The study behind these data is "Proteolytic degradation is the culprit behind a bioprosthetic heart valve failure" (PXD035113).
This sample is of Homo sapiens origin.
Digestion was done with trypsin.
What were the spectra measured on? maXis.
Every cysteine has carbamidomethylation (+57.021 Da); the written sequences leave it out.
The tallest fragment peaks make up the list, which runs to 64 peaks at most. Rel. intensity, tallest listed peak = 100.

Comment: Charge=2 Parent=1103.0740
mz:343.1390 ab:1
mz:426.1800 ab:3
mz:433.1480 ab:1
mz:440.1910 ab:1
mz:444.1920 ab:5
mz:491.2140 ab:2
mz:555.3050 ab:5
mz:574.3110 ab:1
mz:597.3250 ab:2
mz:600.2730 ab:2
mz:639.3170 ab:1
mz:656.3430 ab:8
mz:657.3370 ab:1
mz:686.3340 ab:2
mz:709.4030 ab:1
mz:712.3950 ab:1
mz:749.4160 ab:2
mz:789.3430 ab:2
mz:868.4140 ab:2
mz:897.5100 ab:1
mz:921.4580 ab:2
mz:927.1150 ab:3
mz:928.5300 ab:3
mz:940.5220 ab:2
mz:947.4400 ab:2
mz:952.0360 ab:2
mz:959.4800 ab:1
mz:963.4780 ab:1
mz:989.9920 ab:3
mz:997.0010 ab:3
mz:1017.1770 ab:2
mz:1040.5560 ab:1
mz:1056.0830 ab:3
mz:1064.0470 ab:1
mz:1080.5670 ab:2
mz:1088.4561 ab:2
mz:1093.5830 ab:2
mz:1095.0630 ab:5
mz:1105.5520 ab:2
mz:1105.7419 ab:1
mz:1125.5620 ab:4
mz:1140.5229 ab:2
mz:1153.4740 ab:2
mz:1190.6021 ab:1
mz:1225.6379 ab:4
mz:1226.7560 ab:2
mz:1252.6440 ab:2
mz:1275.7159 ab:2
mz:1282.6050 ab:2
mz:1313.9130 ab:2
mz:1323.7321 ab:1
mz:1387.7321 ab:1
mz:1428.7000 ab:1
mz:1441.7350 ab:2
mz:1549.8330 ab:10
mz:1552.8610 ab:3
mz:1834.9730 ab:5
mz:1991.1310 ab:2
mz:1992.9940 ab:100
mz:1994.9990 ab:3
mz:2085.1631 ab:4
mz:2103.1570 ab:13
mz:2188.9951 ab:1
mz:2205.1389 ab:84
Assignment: LVPNMTPEVVGEQVTSYLTK
ID confidence: fairly high, 90%
Other candidates: none found
PTMs: none; Elemental formula: C98H161N23O32S; Calculated monoisotopic mass: 2204.1399 Da; Bonds covered: 6 of 19; Protein: Cytosolic non-specific dipeptidase (CNDP2, Q96KP4); Residues: 344-363; Protein's organism: Homo sapiens; Measured neutral mass: 2204.133 Da; Order not shown by the fragments: L1-V2, P3-M5, P7-E8, G11-V14, T15-K20
Annotated peaks: internal-PNMT (444.1920); b5 (555.3050); b6-NH3 (639.3170); b6 (656.3430); y6 (712.3950); b9-H2O (963.4780); y18(2+) (997.0010); b10 (1080.5670); y10 (1125.5620); y12 (1323.7321); y14 (1549.8330); y18 (1992.9940); precursor (2205.1389)